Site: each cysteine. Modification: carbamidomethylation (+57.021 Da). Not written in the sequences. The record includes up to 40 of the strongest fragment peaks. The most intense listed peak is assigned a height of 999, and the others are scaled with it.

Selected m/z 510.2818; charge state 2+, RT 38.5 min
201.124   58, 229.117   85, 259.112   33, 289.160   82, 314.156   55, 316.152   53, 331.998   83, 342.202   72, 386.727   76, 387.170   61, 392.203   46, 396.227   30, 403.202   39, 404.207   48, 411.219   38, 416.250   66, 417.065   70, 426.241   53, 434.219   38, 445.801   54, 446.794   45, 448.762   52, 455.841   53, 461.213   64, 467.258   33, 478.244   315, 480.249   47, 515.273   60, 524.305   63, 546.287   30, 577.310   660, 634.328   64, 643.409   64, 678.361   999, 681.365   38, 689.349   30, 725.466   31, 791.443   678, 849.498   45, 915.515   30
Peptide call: DILTVMATR (0.99)
Modified residues: none; Formula: C43H78N12O14S; Error: +0.9 ppm; Intensity explained: 69%; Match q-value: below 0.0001; Residues the ladder does not order: D1-I2, M6-R9
Marked peaks: y6 = 678.361 | y7 = 791.443 | y5 = 577.310 | y4 = 478.244 | b2 = 229.117 | y5^2+ = 289.160 | b3 = 342.202 | y4-17 = 461.213 | b5-18 = 524.305 | a2 = 201.124 | internal TVMA = 403.202 | y7^2+ = 396.227

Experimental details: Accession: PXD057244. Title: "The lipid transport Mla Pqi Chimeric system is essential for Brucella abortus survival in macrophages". The sample under study is from Brucella abortus. The sample: material: cell lysate; extract: Strep-tag affinity pull-down of MpcA (MagStrep XT beads). The protein sample was treated with trypsin for digestion. The peptides were measured on timsTOF Pro.